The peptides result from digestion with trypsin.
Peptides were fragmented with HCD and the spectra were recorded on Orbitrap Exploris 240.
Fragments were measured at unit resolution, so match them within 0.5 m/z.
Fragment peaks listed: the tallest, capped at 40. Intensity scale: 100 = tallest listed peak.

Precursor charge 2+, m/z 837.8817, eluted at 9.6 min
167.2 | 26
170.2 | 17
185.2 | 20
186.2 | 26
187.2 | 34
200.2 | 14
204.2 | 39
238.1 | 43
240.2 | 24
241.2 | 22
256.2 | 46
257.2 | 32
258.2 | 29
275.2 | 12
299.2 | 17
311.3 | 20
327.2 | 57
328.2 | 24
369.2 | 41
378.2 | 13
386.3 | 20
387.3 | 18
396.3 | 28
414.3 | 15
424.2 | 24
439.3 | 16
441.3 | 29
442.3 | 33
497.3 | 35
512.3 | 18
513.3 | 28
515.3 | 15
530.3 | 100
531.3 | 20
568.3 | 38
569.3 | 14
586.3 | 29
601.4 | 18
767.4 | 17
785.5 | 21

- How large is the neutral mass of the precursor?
  Mass (neutral) 1673.749 Da, computed as (m/z − 1.00728) × 2.

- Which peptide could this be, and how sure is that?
  EEQQAQATTSAPSAANA
Est. probability: 99%

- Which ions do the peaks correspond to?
  530.3 [y6], 369.2 [b3-H2O], 204.2 [y2], 568.3 [b5-H2O], 497.3 [b4-H2O], 586.3 [b5], 513.3 [y6-NH3], 186.2 [y2-H2O], 785.5 [b7], 531.3 [y6 iso1], 601.4 [y7], 512.3 [y6-H2O], 767.4 [b7-H2O], 515.3 [b4], 275.2 [y3]

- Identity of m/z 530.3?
  The signal at m/z 530.3 is annotated y6: the last 6 residues (PSAANA), charge 1+.

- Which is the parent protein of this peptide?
  60S ribosomal protein L3 (LOC552445, A0A7M7TG21), residues 399 to 415.

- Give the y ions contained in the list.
  y2, y3, y6 and y7.

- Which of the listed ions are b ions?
  b4, b5 and b7.